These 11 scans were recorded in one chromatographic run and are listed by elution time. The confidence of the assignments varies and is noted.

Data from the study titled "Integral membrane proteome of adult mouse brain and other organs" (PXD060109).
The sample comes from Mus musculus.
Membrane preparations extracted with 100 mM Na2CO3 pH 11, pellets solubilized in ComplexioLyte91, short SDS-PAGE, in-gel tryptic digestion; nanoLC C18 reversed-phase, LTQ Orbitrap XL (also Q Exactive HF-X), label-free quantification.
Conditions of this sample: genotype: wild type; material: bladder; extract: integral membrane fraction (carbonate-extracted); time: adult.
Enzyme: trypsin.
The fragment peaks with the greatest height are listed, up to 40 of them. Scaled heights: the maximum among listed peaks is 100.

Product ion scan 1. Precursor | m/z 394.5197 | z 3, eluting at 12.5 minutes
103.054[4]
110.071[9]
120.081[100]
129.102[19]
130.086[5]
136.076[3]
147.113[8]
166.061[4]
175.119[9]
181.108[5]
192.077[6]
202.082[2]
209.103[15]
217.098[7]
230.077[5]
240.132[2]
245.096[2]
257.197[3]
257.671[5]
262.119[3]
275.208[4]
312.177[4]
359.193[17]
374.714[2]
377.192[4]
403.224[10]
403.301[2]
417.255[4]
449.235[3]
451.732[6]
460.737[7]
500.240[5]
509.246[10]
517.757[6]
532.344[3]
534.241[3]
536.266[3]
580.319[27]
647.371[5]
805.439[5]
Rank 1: PQEQYSHHR
Certainty: 0.90
Molecular formula: C50H72N18O16; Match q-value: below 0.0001; Neutral mass: 1180.537 Da
Peak identities: imm H at 110.071, imm Y at 136.076, y(1) at 175.119, y(2) at 312.177, y(3) at 449.235, y(8)-NH3 2+ at 534.241, y(4) at 536.266

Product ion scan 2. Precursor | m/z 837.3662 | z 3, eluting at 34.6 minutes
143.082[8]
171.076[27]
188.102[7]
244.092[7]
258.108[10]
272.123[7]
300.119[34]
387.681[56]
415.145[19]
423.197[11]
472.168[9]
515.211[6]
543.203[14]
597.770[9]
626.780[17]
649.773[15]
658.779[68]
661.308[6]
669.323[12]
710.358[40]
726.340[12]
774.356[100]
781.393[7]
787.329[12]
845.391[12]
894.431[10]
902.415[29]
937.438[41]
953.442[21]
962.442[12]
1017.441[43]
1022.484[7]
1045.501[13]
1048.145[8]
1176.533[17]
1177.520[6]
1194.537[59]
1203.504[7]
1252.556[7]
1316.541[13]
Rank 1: not identified
Neutral mass: 2509.077 Da

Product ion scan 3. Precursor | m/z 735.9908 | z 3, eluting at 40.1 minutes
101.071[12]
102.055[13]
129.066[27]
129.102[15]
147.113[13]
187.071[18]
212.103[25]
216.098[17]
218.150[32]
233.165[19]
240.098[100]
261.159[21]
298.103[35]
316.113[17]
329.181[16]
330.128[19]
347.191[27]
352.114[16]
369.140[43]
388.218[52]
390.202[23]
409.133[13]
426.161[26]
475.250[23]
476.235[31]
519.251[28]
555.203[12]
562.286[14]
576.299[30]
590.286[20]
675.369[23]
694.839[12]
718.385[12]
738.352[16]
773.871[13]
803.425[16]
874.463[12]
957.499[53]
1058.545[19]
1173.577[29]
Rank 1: no reliable match
Neutral mass: 2204.951 Da

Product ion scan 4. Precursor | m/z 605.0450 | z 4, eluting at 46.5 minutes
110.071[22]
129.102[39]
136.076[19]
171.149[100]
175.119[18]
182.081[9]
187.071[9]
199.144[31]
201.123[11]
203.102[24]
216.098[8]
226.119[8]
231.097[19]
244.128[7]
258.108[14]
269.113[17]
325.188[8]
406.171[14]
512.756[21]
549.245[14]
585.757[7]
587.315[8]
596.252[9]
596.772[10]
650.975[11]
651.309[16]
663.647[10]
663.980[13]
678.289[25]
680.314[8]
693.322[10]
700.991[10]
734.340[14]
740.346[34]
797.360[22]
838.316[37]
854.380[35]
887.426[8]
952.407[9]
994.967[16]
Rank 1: VVTESQKEQHSDLDKSSIHSY
Certainty: 0.90
Molecular formula: C102H161N29O39; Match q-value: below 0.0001; From protein: Peripherin (Prph, P15331); Neutral mass: 2416.151 Da
Peak identities: imm H at 110.071, imm Y at 136.076, a(2) at 171.149, y(1) at 182.081, b(2) at 199.144, int(VT) at 201.123, int(TE-CO) at 203.102, int(SQ) at 216.098, int(TE) at 231.097, int(DK) at 244.128, y(2) at 269.113, y(3) at 406.171, y(17) 3+ at 663.647, y(17) 3+ isotope at 663.980, y(6) at 693.322, y(19) 3+ at 740.346, y(15) 2+ at 887.426, y(17) 2+ at 994.967
Probable co-eluting peptide: EGALC[+57.0215]EENMR (2+, m/z 604.75): y(1) at 175.119, b(2) at 187.071, b(3) at 258.108, y(4) at 549.245, y(5) at 678.289, y(6) at 838.316

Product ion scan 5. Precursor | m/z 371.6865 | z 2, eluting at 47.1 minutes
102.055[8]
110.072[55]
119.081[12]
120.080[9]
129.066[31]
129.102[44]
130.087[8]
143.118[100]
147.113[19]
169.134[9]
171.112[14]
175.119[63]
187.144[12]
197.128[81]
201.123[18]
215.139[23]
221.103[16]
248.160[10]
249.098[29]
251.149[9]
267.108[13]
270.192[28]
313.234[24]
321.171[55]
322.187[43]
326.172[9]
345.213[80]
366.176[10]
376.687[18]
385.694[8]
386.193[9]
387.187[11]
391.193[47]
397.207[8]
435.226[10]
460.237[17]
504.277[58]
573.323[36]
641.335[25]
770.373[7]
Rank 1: no confident match
Neutral mass: 741.358 Da

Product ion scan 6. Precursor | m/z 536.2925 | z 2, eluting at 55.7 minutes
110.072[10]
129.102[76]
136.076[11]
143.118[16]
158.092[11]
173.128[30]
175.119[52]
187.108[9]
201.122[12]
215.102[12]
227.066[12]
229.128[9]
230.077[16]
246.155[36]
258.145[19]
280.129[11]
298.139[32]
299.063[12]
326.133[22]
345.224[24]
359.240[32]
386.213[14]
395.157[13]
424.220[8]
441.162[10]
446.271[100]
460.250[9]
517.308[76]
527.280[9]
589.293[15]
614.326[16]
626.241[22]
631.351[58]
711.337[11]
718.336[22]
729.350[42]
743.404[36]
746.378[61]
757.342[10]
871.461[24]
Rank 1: SLGAPETLQR
Certainty: 0.80
Runners-up: something unlisted (0.20)
Neutral mass: 1070.570 Da
Peak identities: y(1)-NH3 at 158.092, a(2) at 173.128, y(1) at 175.119, b(2) at 201.122, b(3) at 258.145, int(APE-H2O) at 280.129, int(APE) at 298.139, y(4) at 517.308, y(6) at 743.404, y(8) at 871.461

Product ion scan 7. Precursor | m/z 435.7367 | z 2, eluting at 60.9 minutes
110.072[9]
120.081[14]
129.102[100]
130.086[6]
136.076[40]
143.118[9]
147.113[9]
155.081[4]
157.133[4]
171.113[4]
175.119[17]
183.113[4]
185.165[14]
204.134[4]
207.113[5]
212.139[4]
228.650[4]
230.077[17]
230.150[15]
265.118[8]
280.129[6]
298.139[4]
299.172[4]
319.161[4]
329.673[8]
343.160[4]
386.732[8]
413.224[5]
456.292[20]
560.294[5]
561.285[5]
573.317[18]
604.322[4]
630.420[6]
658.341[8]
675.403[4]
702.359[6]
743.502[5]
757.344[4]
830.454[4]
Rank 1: none found
Neutral mass: 869.459 Da

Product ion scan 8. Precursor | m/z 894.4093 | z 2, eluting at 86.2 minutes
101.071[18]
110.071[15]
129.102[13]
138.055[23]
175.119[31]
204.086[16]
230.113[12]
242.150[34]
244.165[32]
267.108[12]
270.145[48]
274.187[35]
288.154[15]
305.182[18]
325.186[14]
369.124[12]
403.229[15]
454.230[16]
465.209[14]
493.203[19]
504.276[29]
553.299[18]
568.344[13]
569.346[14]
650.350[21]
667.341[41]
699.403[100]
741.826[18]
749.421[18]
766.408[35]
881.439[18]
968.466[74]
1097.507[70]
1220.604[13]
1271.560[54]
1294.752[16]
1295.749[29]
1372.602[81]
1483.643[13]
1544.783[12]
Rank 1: not identified
Neutral mass: 1786.804 Da

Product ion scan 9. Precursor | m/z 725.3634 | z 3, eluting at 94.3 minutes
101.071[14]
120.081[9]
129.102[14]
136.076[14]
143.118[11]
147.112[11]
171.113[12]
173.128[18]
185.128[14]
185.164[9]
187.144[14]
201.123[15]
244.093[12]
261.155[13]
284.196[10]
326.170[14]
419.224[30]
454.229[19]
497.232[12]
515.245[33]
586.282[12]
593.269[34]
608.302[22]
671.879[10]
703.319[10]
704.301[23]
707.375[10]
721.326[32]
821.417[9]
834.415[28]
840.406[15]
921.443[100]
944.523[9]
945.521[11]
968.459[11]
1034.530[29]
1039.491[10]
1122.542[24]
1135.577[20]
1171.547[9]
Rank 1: none found
Neutral mass: 2173.068 Da

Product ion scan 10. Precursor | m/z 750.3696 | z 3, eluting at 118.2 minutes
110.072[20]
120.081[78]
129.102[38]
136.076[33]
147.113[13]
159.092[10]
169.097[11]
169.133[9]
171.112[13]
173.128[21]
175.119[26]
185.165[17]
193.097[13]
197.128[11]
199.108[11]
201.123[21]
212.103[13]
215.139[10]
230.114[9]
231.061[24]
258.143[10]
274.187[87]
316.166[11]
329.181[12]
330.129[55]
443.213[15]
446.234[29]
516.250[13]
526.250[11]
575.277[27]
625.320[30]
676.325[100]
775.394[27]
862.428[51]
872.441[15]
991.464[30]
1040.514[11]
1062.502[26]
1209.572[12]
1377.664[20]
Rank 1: NDVITVQTPAFAESVTEGDVR via the M+1 peak
Certainty: 0.90
Molecular formula: C96H154N26O36; Neutral mass: 2248.087 Da (M+1 peak)
Peak identities: imm F at 120.081, int(PA) at 169.097, int(TP-CO) at 171.112, int(TV-CO) at 173.128, y(1) at 175.119, int(IT-H2O) at 197.128, int(TP) at 199.108, int(TV) at 201.123, int(QT-H2O) at 212.103, int(IT) at 215.139, int(QT) at 230.114, y(2) at 274.187, int(PAF) at 316.166, int(TVQ) at 329.181, y(4) at 446.234, b(5)-NH3 at 526.250, y(5) at 575.277, b(6)-NH3 at 625.320, y(6) at 676.325, y(7) at 775.394, y(8) at 862.428, y(9) at 991.464, y(10) at 1062.502, y(11) at 1209.572, y(13) at 1377.664

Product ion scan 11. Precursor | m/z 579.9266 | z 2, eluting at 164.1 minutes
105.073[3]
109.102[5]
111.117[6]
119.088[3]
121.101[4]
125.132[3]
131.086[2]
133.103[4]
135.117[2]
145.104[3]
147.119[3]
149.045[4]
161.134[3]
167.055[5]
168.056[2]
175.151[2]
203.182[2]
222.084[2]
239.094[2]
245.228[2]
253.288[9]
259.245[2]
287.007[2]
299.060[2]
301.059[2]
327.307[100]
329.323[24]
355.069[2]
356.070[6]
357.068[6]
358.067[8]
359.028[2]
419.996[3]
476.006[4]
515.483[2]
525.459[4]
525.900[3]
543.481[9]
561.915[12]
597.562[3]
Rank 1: no confident match
Neutral mass: 1157.839 Da